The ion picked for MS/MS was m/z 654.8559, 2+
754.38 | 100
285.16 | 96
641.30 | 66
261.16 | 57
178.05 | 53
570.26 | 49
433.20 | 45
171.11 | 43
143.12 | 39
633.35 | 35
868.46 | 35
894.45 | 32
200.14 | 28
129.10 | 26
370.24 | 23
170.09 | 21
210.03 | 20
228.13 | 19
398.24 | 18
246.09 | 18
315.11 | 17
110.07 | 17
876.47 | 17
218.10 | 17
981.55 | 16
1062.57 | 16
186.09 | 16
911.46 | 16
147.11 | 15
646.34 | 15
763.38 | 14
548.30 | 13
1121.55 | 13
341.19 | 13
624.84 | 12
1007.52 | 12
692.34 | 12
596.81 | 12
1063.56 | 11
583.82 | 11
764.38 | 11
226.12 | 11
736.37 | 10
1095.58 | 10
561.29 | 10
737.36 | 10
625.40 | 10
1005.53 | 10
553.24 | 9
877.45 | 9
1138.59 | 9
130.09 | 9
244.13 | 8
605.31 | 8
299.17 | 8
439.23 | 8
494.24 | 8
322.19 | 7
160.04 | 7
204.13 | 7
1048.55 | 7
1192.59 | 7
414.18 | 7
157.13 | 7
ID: VANLR(cit)IAHGDNK
Conf.: 0.90
Other candidates: none
Chemical formula: C55H93N19O18
Calculated mass: 1307.6946 Da
Precursor mass error: +2.0 ppm
Explained intensity: 65%
Bonds covered: 10 of 11
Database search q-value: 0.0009
Marked peaks: {"imm(H)": 110.07, "y1-H2O": 129.10, "y1-NH3": 130.09, "a2": 143.12, "y1": 147.11, "b2": 171.11, "int. AN": 186.09, "int. NL-CO": 200.14, "int. NL": 228.13, "y2-NH3": 244.13, "y2": 261.16, "b3": 285.16, "int. ANL": 299.17, "int. IAH": 322.19, "a4": 370.24, "b4": 398.24, "y4": 433.20, "y5-NH3": 553.24, "y10-NH3++": 561.29, "y5": 570.26, "y11-NH3++": 596.81, "y11++": 605.31, "y6": 641.30, "p-NH3++": 646.34, "y7-H2O": 736.37, "y7-NH3": 737.36, "y7": 754.38, "y8-NH3": 894.45, "y8": 911.46, "y9-NH3": 1007.52, "b10": 1048.55, "y10-NH3": 1121.55, "y10": 1138.59, "y11-NH3": 1192.59}

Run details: Protease: trypsin. Tandem mass spectra were obtained on Q Exactive by means of HCD fragmentation.